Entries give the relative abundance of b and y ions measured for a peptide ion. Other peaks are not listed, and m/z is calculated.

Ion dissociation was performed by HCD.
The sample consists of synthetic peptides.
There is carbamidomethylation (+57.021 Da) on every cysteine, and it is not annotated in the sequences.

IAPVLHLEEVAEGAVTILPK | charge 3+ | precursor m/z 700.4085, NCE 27
[147.113, 2] [y1]
[185.128, 23] [b2]
[244.166, 28] [y2]
[357.250, 13] [y3]
[464.279, 2] [y9^2+]
[470.334, 6] [y4]
[499.798, 2] [y10^2+]
[501.785, 7] [b9^2+]
[551.319, 12] [b10^2+]
[571.381, 25] [y5]
[586.837, 8] [b11^2+]
[651.359, 7] [b12^2+]
[670.450, 22] [y6]
[679.869, 12] [b13^2+]
[715.388, 7] [b14^2+]
[741.487, 14] [y7]
[764.922, 2] [b15^2+]
[798.508, 65] [y8]
[803.446, 5] [y15^2+]
[815.446, 2] [b16^2+]
[859.988, 3] [y16^2+]
[873.519, 6] [b8]
[909.522, 5] [y17^2+]
[927.551, 33] [y9]
[958.049, 100] [y18^2+]
[993.567, 16] [y19^2+]
[998.588, 24] [y10]
[1002.562, 18] [b9]
[1097.656, 2] [y11]
[1101.630, 16] [b10]
[1172.667, 11] [b11]
[1301.710, 2] [b12]
[1468.826, 2] [y14]

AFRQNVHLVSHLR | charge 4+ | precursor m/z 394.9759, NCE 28
[175.119, 34] [y1]
[213.135, 28] [y3^2+]
[219.113, 5] [b2]
[256.651, 16] [y4^2+]
[287.840, 45] [y7^3+]
[288.203, 93] [y2]
[306.185, 13] [y5^2+]
[309.161, 11] [b5^2+]
[320.863, 14] [y8^3+]
[358.696, 6] [b6^2+]
[362.727, 29] [y6^2+]
[375.214, 13] [b3]
[425.262, 34] [y3]
[427.225, 63] [b7^2+]
[430.567, 4] [b11^3+]
[431.256, 100] [y7^2+]
[453.597, 27] [y11^3+]
[480.791, 3] [y8^2+]
[483.767, 36] [b8^2+]
[502.620, 60] [y12^3+]
[512.294, 97] [y4]
[533.301, 15] [b9^2+]
[537.812, 3] [y9^2+]
[576.817, 21] [b10^2+]
[601.841, 3] [y10^2+]
[611.362, 94] [y5]
[617.315, 92] [b5]
[645.347, 14] [b11^2+]
[716.384, 44] [b6]
[724.446, 54] [y6]
[853.443, 6] [b7]
[861.505, 4] [y7]

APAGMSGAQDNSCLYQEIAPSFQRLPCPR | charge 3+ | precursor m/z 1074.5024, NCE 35
[169.097, 70] [b2]
[175.119, 19] [y1]
[240.134, 21] [b3]
[272.172, 16] [y2]
[297.156, 39] [b4]
[428.196, 14] [b5]
[515.228, 7] [b6]
[529.255, 28] [y4]
[572.250, 12] [b7]
[629.330, 46] [y10^2+]
[642.339, 12] [y5]
[643.287, 7] [b8]
[664.848, 45] [y11^2+]
[721.390, 27] [y12^2+]
[785.912, 18] [y13^2+]
[798.440, 6] [y6]
[849.941, 21] [y14^2+]
[931.473, 37] [y15^2+]
[988.015, 19] [y16^2+]
[1068.030, 23] [y17^2+]
[1111.546, 42] [y18^2+]
[1168.567, 100] [y19^2+]
[1226.081, 40] [y20^2+]
[1257.652, 7] [y10]
[1290.110, 36] [y21^2+]
[1325.629, 23] [y22^2+]
[1328.689, 7] [y11]
[1354.139, 61] [y23^2+]
[1397.655, 83] [y24^2+]
[1463.176, 12] [y25^2+]
[1491.686, 36] [y26^2+]
[1527.205, 36] [y27^2+]

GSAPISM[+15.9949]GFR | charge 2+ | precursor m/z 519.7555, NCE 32
[145.061, 5] [b2]
[175.119, 5] [y1]
[216.098, 1] [b3]
[307.142, 1] [y5^2+]
[313.151, 4] [b4]
[322.187, 1] [y2]
[363.684, 2] [y6^2+]
[379.209, 6] [y3]
[412.210, 100] [y7^2+]
[447.729, 7] [y8^2+]
[526.244, 6] [y4]
[613.276, 75] [y5]
[726.360, 30] [y6]
[823.413, 50] [y7]
[894.450, 3] [y8]

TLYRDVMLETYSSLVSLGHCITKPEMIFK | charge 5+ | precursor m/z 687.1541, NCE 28
[147.113, 30] [y1]
[204.136, 5] [y3^2+]
[215.139, 52] [b2]
[294.181, 20] [y2]
[374.703, 5] [b6^2+]
[382.704, 6] [y6^2+]
[407.265, 5] [y3]
[440.223, 7] [b7^2+]
[497.276, 5] [y8^2+]
[538.306, 8] [y4]
[554.290, 6] [y14^3+]
[561.287, 12] [b9^2+]
[587.313, 20] [y15^3+]
[625.007, 10] [y16^3+]
[633.833, 12] [y10^2+]
[649.330, 14] [b5]
[654.018, 11] [y17^3+]
[683.029, 17] [y18^3+]
[702.362, 18] [y11^2+]
[730.873, 35] [y12^2+]
[748.399, 52] [b6]
[764.401, 33] [y6]
[771.066, 14] [y20^3+]
[787.415, 28] [y13^2+]
[830.931, 91] [y14^2+]
[836.916, 6] [b14^2+]
[879.439, 100] [b7]
[880.465, 93] [y15^2+]
[892.496, 11] [y7]
[937.007, 17] [y16^2+]
[980.523, 30] [y17^2+]
[992.523, 36] [b8]
[993.544, 26] [y8]
[1024.039, 46] [y18^2+]
[1105.571, 14] [y19^2+]
[1121.566, 19] [b9]
[1156.095, 6] [y20^2+]
[1266.658, 6] [y10]

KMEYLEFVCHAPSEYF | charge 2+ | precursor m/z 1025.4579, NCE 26
[260.143, 7] [b2]
[329.150, 11] [y2]
[389.185, 12] [b3]
[552.249, 7] [b4]
[642.277, 82] [y5]
[665.333, 22] [b5]
[669.305, 5] [b10^2+]
[704.823, 17] [b11^2+]
[713.314, 23] [y6]
[794.375, 19] [b6]
[796.865, 11] [b13^2+]
[850.373, 16] [y7]
[861.387, 98] [b14^2+]
[941.444, 15] [b7]
[942.918, 100] [b15^2+]
[961.410, 5] [y15^2+]
[1010.404, 23] [y8]
[1040.512, 24] [b8]
[1109.472, 13] [y9]
[1200.543, 9] [b9]
[1256.541, 15] [y10]
[1337.602, 12] [b10]
[1385.583, 12] [y11]
[1408.639, 35] [b11]

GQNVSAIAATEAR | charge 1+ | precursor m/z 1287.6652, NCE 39
[175.119, 98] [y1]
[186.087, 70] [b2]
[246.156, 100] [y2]
[300.130, 81] [b3]
[375.199, 15] [y3]
[399.199, 33] [b4]
[476.246, 10] [y4]
[486.231, 21] [b5]
[547.283, 18] [y5]
[557.268, 30] [b6]
[618.321, 18] [y6]
[670.352, 12] [b7]
[731.405, 10] [y7]
[741.389, 7] [b8]
[802.442, 10] [y8]
[812.426, 3] [b9]
[889.474, 8] [y9]
[988.542, 7] [y10]
[1102.585, 4] [y11]